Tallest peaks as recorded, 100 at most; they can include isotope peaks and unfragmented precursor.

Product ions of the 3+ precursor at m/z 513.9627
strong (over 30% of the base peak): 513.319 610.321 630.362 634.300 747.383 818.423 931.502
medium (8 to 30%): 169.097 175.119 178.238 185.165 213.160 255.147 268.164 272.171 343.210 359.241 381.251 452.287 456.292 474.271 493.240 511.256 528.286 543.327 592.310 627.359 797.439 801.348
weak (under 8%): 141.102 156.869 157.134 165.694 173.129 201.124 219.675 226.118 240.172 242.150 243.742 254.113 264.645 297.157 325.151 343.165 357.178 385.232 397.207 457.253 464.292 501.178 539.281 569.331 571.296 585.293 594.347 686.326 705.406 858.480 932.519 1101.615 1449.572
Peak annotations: 175.119 = y1 +R; 272.171 = y2 +P; 343.210 = y3 +A; 456.292 = y4 +L; 543.327 = y5 +S; 630.362 = y6 +S; 858.480 = y8 +DI; 213.160 = b2 +IV; 569.331 = b5 +LQD; 797.439 = b7 +LD; 255.147 = y2-NH3; 185.165 = a2; 357.178 = internal LQD
Suggested sequence: IVLQDLDISSLAPR, probability 99%
Modified residues: none; Elemental formula: C68H118N18O22; Precursor error: -0.3 ppm; Cleavages seen: 10 of 13; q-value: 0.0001; Neutral mass: 1538.866 Da

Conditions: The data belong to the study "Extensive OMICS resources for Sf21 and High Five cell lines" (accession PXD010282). Species listed for the study: Spodoptera frugiperda and Trichoplusia ni. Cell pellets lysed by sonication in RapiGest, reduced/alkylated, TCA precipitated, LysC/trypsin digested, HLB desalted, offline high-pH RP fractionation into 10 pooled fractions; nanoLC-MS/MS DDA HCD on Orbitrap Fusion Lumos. Recorded for this sample: strain: High Five; material: cells; extract: tryptic peptides, high pH reversed-phase prefractionated; method: MaxQuant Andromeda peak list, HCD FTMS. Digest: trypsin. Peaks come from MaxQuant's processed lists, in which most multiply charged fragments are given as 1+.